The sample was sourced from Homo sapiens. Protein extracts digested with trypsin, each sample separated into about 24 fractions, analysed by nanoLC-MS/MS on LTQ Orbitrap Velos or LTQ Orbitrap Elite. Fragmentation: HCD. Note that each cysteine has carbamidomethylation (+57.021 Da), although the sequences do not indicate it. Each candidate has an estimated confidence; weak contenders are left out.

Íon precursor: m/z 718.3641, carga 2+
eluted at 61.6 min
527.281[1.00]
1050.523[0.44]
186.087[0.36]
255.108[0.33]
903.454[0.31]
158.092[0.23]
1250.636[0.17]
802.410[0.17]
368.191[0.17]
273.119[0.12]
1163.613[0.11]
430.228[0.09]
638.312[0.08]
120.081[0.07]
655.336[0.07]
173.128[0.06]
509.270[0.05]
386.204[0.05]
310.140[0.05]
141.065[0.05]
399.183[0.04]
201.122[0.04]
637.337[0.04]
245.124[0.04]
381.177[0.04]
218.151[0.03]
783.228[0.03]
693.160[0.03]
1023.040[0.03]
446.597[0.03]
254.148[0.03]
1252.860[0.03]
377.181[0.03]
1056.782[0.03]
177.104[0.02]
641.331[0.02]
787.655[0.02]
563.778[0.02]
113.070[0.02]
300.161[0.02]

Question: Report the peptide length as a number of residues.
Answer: Its length is 13 residues.

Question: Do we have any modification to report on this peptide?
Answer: No, nothing to report.

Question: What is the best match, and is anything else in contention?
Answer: NASLFTFQPPDAK
Confidence in the match: confident
Not ruled out: none

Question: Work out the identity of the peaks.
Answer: 120.08 is F immonium; 158.09 is a_2; 186.09 is b_2; 201.12 is y_2-NH3; 218.15 is y_2; 245.12 is a_3; 255.11 is b_3-H2O; 273.12 is b_3; 310.14 is int. PPD; 368.19 is b_4-H2O; 377.18 is int. TFQ; 381.18 is int. PPDA; 386.20 is b_4; 430.23 is y_4; 509.27 is y_5-H2O; 527.28 is y_5; 637.34 is y_6-H2O; 638.31 is y_6-NH3; 655.34 is y_6; 802.41 is y_7; 903.45 is y_8; 1050.52 is y_9; 1163.61 is y_10; 1250.64 is y_11

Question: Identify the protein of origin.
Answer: Synaptopodin-2 (SYNPO2, Q9UMS6), residues 973 to 985.

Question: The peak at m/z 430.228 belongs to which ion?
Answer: The m/z 430.228 peak is y_4, meaning the last 4 residues (PDAK), charge 1+.